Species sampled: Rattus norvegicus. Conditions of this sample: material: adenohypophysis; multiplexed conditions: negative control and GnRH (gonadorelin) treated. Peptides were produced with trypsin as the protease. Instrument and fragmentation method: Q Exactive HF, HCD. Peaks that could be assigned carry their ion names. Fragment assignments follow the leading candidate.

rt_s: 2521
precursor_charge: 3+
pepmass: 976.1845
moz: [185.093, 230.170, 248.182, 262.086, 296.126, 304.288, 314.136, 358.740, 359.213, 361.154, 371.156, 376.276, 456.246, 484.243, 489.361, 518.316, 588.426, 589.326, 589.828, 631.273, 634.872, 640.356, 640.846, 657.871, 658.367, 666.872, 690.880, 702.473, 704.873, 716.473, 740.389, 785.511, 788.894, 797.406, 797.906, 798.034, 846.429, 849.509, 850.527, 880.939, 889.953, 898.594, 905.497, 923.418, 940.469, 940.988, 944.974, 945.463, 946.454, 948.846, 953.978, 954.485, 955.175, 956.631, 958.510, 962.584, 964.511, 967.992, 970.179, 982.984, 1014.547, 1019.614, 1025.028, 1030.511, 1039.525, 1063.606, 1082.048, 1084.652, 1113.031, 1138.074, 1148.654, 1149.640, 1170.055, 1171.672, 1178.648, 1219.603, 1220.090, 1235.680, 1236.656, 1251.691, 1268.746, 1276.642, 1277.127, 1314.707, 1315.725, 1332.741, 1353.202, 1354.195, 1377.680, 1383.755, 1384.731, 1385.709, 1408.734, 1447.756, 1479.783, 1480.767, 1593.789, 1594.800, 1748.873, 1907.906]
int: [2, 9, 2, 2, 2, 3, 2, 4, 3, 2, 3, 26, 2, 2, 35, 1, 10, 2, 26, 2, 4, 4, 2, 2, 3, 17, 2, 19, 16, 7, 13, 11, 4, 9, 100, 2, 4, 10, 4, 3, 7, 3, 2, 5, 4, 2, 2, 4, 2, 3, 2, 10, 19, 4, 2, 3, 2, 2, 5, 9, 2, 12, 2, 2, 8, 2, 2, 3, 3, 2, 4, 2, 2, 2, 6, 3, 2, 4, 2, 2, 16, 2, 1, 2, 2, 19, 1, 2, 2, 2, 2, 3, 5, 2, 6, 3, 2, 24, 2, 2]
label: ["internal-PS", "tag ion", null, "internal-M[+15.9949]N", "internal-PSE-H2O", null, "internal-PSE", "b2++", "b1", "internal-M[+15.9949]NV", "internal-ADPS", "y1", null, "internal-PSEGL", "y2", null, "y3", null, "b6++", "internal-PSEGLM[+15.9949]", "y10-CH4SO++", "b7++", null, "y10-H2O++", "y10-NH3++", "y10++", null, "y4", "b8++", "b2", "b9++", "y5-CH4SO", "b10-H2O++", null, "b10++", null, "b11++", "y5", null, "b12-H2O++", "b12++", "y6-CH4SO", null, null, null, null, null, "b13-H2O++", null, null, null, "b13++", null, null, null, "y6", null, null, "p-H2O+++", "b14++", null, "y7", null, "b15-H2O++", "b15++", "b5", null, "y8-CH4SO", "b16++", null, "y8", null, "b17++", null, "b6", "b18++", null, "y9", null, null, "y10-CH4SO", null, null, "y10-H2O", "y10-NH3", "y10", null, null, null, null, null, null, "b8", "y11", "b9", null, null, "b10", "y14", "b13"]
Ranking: {"[+229.1629]-EK[+229.1629]PSYDTEADPSEGLM[+15.9949]NVLK[+229.1629]": "99%"}
PTMs: a TMT 6/10/11-plex tag on the N-terminus, a TMT 6/10/11-plex tag on K2, oxidation on M16 and a TMT 6/10/11-plex tag on K20 | Precursor error: +2.3 ppm | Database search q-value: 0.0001 | Organism: Rattus norvegicus | Order taken from the database: P3-Y5